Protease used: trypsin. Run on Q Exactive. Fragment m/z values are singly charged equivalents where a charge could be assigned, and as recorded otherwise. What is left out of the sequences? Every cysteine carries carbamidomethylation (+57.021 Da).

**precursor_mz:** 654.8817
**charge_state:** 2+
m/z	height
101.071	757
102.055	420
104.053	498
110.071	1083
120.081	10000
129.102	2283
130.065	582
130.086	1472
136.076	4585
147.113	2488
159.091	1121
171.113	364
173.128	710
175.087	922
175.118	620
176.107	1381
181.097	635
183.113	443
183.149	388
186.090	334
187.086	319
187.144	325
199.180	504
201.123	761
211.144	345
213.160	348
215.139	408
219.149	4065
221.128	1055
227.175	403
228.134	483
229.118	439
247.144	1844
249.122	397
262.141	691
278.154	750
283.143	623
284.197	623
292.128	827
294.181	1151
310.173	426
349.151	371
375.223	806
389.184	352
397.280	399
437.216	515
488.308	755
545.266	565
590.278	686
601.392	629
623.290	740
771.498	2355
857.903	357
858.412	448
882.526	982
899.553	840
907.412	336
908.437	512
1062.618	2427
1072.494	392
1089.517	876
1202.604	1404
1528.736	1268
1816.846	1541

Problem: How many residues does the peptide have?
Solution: It contains 11 residues.

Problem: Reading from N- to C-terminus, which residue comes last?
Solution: Lysine, written K.

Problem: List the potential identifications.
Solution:
#1 VFYQGLLLLDK: 99%

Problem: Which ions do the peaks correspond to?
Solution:
ion	m/z
y(1)+	147.113
y(2)+	262.141
y(3)+	375.223
y(4)+	488.308
y(5)+	601.392
y(7)+	771.498
y(8)+	899.553
y(9)+	1062.618
b(2)+	247.144
y(1)-H2O+	129.102
y(1)-NH3+	130.086
y(8)-NH3+	882.526
a(2)+	219.149
internal-GL	171.113
internal-LL-CO	199.180
internal-LD-CO	201.123
internal-LL	227.175
internal-LD	229.118
internal-GLL	284.197
internal-YQ	292.128
internal-YQG	349.151
internal-GLLL	397.280
imm. Q	101.071
imm. F	120.081
imm. Y	136.076

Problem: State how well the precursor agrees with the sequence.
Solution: Computed m/z 654.8817, giving -0.1 ppm error.

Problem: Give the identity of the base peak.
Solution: For m/z 120.081, the assignment is imm. F: the immonium ion of phenylalanine.

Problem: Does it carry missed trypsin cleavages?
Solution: No.

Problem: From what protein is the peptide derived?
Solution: Ecm29 proteasome adaptor and scaffold (ecpas, B8A5L1), residues 1737 to 1747.